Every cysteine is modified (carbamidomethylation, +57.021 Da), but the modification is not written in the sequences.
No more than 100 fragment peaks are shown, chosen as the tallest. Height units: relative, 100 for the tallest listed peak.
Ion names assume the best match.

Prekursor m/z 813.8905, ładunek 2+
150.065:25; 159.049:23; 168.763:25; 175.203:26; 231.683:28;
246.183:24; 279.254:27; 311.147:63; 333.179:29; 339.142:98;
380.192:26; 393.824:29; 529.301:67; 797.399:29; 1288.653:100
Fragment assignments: 333.179 y3 | 529.301 y5 | 1288.653 y12 | 339.142 b4 | 311.147 a4
Top hit: GSGHPAYAEVEPVGEK
Reliability: low
Next best: n/a
Observed mass: 1625.766 Da

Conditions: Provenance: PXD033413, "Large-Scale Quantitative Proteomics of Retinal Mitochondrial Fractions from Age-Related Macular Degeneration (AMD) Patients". The sample was sourced from Homo sapiens. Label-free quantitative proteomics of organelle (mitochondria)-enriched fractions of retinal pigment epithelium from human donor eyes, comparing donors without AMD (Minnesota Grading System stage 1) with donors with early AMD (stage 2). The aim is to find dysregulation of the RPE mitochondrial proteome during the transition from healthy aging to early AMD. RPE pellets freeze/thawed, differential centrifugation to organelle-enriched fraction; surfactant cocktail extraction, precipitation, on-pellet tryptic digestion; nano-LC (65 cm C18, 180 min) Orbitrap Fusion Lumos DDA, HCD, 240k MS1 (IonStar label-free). The sample: material: retinal pigment epithelium, organelle-enriched fraction; clinical group: no AMD (Minnesota Grading System stage 1). Proteins were subjected to digestion with trypsin. The experiment used Orbitrap Fusion Lumos as its mass spectrometer.